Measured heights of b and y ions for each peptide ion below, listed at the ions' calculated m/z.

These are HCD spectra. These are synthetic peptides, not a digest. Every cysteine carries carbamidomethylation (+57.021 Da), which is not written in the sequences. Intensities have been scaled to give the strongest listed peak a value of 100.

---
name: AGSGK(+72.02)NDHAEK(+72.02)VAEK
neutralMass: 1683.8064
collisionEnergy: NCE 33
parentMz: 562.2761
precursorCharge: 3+
mz_array: [129.066, 147.113, 216.098, 273.119, 276.155, 347.193, 423.732, 446.261, 473.235, 492.261, 549.775, 606.796, 620.284, 646.377, 669.818, 702.305, 706.854, 735.365, 775.420, 778.881, 807.392, 839.364, 846.457, 910.401, 983.516, 1039.444, 1098.543, 1212.585, 1239.560, 1338.628]
intensity_array: [36, 30, 11, 1, 23, 40, 1, 18, 1, 20, 9, 50, 3, 17, 2, 1, 41, 100, 22, 75, 74, 4, 38, 2, 17, 2, 11, 15, 2, 7]
assignment: ["b2", "y1", "b3", "b4", "y2", "y3", "y7++", "y4", "b5", "y8++", "y9++", "y10++", "b11++", "y5", "b12++", "b7", "y11++", "y12++", "y6", "y13++", "y14++", "b8", "y7", "b9", "y8", "b10", "y9", "y10", "b11", "b12"]

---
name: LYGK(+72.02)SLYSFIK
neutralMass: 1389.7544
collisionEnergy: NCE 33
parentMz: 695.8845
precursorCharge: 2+
mz_array: [147.113, 260.197, 277.155, 334.176, 407.265, 494.297, 529.300, 534.292, 621.324, 639.342, 657.361, 734.408, 770.445, 857.477, 1057.593, 1114.614, 1277.678]
intensity_array: [15, 12, 21, 4, 12, 25, 3, 1, 5, 3, 25, 1, 15, 69, 14, 100, 15]
assignment: ["y1", "y2", "b2", "b3", "y3", "y4", "y8++", "b4", "b5", "y10++", "y5", "b6", "y6", "y7", "y8", "y9", "y10"]

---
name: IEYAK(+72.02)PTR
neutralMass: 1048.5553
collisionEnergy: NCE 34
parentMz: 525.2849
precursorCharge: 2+
mz_array: [175.119, 243.134, 287.171, 322.690, 373.219, 406.197, 438.229, 477.234, 573.336, 644.373, 677.350, 807.436, 936.479]
intensity_array: [100, 82, 6, 9, 85, 7, 9, 96, 30, 55, 41, 77, 13]
assignment: ["y1", "b2", "y4++", "y5++", "y3", "b3", "b7++", "b4", "y4", "y5", "b5", "y6", "y7"]